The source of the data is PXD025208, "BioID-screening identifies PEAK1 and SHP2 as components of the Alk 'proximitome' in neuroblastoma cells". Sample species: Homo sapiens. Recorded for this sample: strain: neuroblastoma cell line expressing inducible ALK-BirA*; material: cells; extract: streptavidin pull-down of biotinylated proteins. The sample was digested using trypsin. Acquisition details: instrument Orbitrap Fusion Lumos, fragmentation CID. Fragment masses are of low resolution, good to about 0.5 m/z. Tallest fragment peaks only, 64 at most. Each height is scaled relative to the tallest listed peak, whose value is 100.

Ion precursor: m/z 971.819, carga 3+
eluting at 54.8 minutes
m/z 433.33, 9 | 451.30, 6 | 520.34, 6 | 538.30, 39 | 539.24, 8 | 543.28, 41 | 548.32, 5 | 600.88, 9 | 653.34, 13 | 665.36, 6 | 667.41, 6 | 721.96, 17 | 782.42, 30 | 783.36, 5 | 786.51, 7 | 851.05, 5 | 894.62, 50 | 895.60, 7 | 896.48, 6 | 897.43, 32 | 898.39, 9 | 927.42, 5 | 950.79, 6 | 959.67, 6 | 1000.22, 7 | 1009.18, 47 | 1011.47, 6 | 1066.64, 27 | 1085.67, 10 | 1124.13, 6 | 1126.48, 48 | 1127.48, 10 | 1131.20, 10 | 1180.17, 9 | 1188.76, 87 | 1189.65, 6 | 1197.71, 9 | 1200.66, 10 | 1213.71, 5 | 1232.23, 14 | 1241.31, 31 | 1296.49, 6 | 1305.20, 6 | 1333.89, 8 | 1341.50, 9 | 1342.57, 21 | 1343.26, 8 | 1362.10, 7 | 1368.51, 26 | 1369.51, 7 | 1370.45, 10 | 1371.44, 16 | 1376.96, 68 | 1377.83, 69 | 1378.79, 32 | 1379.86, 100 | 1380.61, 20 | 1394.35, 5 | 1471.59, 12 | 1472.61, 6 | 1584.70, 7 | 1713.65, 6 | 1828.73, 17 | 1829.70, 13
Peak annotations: 433.33 [b1+ or y1-H2O+]; 451.30 [y1+]; 538.30 [y2+]; 539.24 [y2+ iso1]; 543.28 [y4++]; 600.88 [y5++]; 653.34 [y3+]; 665.36 [y6++]; 667.41 [b3+]; 721.96 [y7++]; 782.42 [b4+]; 783.36 [b4+ iso1]; 786.51 [y8++]; 851.05 [y9++]; 894.62 [y10++]; 897.43 [b5+]; 898.39 [b5+ iso1]; 1000.22 [y12-H2O++]; 1009.18 [y12++]; 1011.47 [b6+]; 1066.64 [y13++]; 1085.67 [y4+]; 1124.13 [y14++]; 1126.48 [b7+]; 1127.48 [b7+ iso1]; 1131.20 [b14++]; 1188.76 [b15++]; 1197.71 [y15++]; 1200.66 [y5+]; 1232.23 [b16++ or y16-H2O++]; 1241.31 [y16++]; 1342.57 [b9+]; 1471.59 [b10+]; 1472.61 [b10+ iso1]; 1584.70 [b11+]; 1713.65 [b12+]; 1828.73 [b13+]; 1829.70 [b13+ iso1]
Putative peptide: [TMTpro]-QSFDDNDSEELEDK[TMTpro]DSK[TMTpro]
Est. probability: 99%
Calculated monoisotopic mass: 2912.4345 Da; Source protein: Eukaryotic translation initiation factor 5B (EIF5B, O60841); Location: 106-122